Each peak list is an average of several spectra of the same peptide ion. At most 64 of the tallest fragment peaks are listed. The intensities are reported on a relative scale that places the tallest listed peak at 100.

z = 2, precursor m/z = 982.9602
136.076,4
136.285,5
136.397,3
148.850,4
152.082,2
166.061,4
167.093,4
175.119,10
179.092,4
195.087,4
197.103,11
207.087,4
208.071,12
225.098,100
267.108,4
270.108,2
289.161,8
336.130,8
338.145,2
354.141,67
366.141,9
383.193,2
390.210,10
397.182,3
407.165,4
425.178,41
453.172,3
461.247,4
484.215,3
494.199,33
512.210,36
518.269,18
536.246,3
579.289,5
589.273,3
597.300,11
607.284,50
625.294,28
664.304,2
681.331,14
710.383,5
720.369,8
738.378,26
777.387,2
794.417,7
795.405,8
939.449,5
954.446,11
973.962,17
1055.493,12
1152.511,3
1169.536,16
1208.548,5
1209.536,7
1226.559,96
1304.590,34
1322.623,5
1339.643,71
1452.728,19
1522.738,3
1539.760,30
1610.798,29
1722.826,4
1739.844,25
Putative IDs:
1. SHEASIIGN(+0.98)TC(+57.02)LYGATGGR (0.99)
Modified residues: deamidation on N9 and carbamidomethylation on C11 | Elemental formula: C81H129N25O30S | Theoretical neutral mass: 1963.9058 Da | Intensity explained: 60% | Cleavages seen: 17 of 18 | Protein: Glutamate synthase [NADPH] large chain (gltB, P09831) | Position in protein: 1319-1337
Peak annotations:
136.076,4 (Imm-Y)
136.285,5 (?)
136.397,3 (?)
148.850,4 (?)
152.082,2 (?)
166.061,4 (?)
167.093,4 (?)
175.119,10 (y1)
179.092,4 (?)
195.087,4 (?)
197.103,11 (a2)
207.087,4 (b2-H2O)
208.071,12 (?)
225.098,100 (b2)
267.108,4 (int. HE)
270.108,2 (?)
289.161,8 (y3)
336.130,8 (b3-H2O)
338.145,2 (int. HEA)
354.141,67 (b3)
366.141,9 (?)
383.193,2 (?)
390.210,10 (y4)
397.182,3 (a4)
407.165,4 (b4-H2O)
425.178,41 (b4)
453.172,3 (?)
461.247,4 (y5)
484.215,3 (a5)
494.199,33 (b5-H2O)
512.210,36 (b5)
518.269,18 (y6)
536.246,3 (?)
579.289,5 (?)
589.273,3 (?)
597.300,11 (a6)
607.284,50 (b6-H2O)
625.294,28 (b6)
664.304,2 (y7-NH3)
681.331,14 (y7)
710.383,5 (a7)
720.369,8 (b7-H2O)
738.378,26 (b7)
777.387,2 (b8-H2O)
794.417,7 (y8)
795.405,8 (b8)
939.449,5 (y18^2+)
954.446,11 (y9)
973.962,17 (p-H2O^2+)
1055.493,12 (y10)
1152.511,3 (y11-H2O)
1169.536,16 (?)
1208.548,5 (?)
1209.536,7 (y12-H2O)
1226.559,96 (?)
1304.590,34 (?)
1322.623,5 (y13-H2O)
1339.643,71 (?)
1452.728,19 (?)
1522.738,3 (y15-H2O)
1539.760,30 (?)
1610.798,29 (?)
1722.826,4 (y17-H2O)
1739.844,25 (?)

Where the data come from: The sample derives from Escherichia coli. The data were collected using HCD fragmentation.